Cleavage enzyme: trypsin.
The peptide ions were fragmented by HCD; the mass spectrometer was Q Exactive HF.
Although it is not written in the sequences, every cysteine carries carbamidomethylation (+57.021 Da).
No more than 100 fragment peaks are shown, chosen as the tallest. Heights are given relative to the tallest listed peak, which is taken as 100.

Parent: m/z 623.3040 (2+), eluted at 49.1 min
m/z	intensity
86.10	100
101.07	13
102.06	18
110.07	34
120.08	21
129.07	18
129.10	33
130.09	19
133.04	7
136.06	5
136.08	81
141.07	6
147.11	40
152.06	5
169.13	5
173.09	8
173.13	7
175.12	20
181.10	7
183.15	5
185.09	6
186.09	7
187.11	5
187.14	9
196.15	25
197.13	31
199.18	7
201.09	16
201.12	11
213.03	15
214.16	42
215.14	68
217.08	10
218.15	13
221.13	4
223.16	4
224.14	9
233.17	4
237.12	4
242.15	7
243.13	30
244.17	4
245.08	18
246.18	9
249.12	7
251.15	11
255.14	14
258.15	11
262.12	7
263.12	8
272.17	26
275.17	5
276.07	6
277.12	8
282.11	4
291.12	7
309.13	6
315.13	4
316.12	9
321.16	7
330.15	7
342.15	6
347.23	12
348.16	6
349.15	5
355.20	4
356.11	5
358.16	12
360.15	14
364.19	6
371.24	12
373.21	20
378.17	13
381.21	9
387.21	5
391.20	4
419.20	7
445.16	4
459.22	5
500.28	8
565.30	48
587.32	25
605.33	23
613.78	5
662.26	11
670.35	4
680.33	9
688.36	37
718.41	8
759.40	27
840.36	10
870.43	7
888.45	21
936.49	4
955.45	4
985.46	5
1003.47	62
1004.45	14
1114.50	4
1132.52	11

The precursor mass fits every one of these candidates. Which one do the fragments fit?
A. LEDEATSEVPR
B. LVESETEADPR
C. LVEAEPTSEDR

LEDEATSEVPR, choice A.

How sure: very strong, 99%
Ion assignments: imm L/I (86.10); imm E (102.06); y1 (175.12); a2 (215.14); b2 (243.13); y2-NH3 (255.14); y2 (272.17); int(DEA) (316.12); b3 (358.16); y3 (371.24); int(EDEA) (445.16); y4 (500.28); y5 (587.32); y6-H2O (670.35); y6 (688.36); y7 (759.40); y8-H2O (870.43); y8 (888.45); y9-H2O (985.46); y9 (1003.47); y10-H2O (1114.50); y10 (1132.52)